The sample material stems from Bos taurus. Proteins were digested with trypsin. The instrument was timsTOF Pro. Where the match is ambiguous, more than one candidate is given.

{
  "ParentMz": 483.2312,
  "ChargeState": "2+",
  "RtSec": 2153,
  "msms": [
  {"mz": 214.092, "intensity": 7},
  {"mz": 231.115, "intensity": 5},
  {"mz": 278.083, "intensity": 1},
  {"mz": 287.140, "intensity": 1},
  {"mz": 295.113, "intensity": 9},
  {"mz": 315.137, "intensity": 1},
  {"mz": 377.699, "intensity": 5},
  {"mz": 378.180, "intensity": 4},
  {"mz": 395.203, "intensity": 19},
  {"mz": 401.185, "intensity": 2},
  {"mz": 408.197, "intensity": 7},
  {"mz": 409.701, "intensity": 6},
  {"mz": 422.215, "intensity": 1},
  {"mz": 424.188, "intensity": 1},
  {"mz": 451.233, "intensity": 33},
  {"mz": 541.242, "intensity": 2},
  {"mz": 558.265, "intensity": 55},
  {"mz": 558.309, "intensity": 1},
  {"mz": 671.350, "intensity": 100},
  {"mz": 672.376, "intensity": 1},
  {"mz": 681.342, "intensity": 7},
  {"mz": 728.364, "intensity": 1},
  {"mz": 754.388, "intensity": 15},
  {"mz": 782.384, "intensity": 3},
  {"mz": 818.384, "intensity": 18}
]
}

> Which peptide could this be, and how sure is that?
FM(+15.99)LYYGR
Chance of being right: 0.99
Runners-up: -

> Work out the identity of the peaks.
395.20 -> y3 | 558.27 -> y4 | 671.35 -> y5 | 818.38 -> y6 | 409.70 -> y6 2+ | 295.11 -> b2 | 408.20 -> b3 | 378.18 -> y3-NH3 | 541.24 -> y4-NH3 | 754.39 -> y6-CH4SO | 377.70 -> y6-CH4SO 2+ | 401.19 -> y6-NH3 2+ | 451.23 -> precursor-CH4SO 2+ | 424.19 -> int(M(+15.99)LY)

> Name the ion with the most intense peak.
The peak at m/z 671.350 belongs to y5, i.e. the last 5 residues (LYYGR), charge 1+.